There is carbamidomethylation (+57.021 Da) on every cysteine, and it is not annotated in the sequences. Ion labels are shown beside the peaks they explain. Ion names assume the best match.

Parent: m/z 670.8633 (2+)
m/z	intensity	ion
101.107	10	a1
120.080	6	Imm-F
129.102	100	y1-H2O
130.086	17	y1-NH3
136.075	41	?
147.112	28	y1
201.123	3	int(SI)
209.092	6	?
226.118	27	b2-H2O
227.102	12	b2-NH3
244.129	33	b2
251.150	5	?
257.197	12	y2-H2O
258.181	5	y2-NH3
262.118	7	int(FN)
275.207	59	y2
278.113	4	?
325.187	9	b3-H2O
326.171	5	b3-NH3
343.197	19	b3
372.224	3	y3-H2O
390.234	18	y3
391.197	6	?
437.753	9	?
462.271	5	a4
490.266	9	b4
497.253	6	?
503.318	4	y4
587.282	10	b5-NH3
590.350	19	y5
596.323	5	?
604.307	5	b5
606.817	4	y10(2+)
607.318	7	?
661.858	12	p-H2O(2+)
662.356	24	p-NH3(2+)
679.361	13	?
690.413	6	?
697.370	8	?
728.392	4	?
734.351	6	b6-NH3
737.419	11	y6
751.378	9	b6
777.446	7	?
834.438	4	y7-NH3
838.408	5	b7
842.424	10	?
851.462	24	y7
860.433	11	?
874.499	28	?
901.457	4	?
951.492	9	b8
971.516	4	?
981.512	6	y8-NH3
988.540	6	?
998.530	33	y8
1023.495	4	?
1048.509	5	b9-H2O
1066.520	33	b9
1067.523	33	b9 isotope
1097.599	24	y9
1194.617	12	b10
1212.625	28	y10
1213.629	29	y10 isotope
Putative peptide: KDVFNFSIDKK
Match probability: 0.99
Mods: none | Chemical formula: C62H97N15O18 | Calculated mass: 1339.7136 Da | Error: -1.2 ppm | Intensity explained: 79% | Backbone bonds with an ion: 10 of 10 | Measured neutral mass: 1339.712 Da
Probably mixed in: HIM[Oxidation]VVTYYNPSSGTGIKK (3+), giving 251.150: b2, 497.253: b4, 596.323: b5, 690.413: y7, 697.370: b6, 777.446: y8, 860.433: b7, 874.499: y9, 988.540: y10, 1023.495: b8

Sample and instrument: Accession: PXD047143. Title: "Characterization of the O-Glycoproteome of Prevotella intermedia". Sample source (organism): Prevotella intermedia ATCC 25611 = DSM 20706. Digested with trypsin. MS/MS acquired on Orbitrap Fusion Lumos.